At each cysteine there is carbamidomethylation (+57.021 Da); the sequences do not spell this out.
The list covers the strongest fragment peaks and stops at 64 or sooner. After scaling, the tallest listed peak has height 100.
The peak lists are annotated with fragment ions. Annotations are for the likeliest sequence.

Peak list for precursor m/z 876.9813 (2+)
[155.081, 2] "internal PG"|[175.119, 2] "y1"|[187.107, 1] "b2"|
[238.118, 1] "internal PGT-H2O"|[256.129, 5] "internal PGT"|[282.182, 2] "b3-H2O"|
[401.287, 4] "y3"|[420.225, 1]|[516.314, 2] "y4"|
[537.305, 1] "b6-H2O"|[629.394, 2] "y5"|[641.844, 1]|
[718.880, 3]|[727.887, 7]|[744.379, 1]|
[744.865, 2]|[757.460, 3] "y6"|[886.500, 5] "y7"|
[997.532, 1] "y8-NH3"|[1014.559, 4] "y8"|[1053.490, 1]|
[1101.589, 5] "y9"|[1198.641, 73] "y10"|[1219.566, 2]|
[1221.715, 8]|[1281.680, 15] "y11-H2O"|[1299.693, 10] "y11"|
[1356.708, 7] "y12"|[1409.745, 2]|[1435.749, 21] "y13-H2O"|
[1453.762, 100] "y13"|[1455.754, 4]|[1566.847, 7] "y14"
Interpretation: VSIPGTPSQEQLDLIR, 0.99
Molecular formula: C76H129N21O26
Matched intensity: 89%
Backbone bonds with an ion: 13 of 15
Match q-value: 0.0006
Peptide ends: one end was not made by the enzyme
Residues whose order the peaks leave open: V1-S2

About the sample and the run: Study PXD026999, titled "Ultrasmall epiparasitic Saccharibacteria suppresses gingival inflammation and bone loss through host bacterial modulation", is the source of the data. The biological source of the sample is Schaalia odontolytica. Experimental condition: material: cell wall; medium: brain heart infusion (BHI) broth; time: 24 h growth; extract: mutanolysin-released cell wall proteins. The proteins were cleaved with trypsin. Measured on Orbitrap Fusion.